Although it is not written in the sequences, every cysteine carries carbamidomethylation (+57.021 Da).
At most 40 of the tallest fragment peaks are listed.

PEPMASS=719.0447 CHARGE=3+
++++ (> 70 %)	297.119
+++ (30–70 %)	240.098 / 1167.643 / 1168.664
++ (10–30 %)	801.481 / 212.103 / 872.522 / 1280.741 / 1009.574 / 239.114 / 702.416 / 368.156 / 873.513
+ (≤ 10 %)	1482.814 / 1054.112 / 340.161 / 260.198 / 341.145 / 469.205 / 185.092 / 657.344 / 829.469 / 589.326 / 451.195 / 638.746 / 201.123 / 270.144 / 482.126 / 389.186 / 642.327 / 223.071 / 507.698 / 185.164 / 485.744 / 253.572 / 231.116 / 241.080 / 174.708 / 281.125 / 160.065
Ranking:
  EQGATSVMALGTHAVLSGNAIK (prob. 90%)
Mods: none
Theoretical neutral mass: 2154.1103 Da
Precursor error: +0.9 ppm
Matched intensity: 64%
Backbone bonds with an ion: 9 of 21
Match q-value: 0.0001
Observed mass: 2154.112 Da
Explained peaks: 297.12 -> b3-H2O, 240.10 -> b2-H2O, 1167.64 -> y12, 801.48 -> y8, 872.52 -> y9, 1280.74 -> y13, 1009.57 -> y10, 239.11 -> internal TH, 702.42 -> y7, 368.16 -> b4-H2O, 1482.81 -> y15, 260.20 -> y2, 469.21 -> b5-H2O, 589.33 -> y6, 201.12 -> internal LS, 389.19 -> internal SVMA, 231.12 -> internal VM, 241.08 -> b2-NH3

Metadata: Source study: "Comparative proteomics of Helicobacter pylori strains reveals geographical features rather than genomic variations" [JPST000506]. Recorded for this sample: organism: Helicobacter pylori. Proteolysis was carried out with trypsin.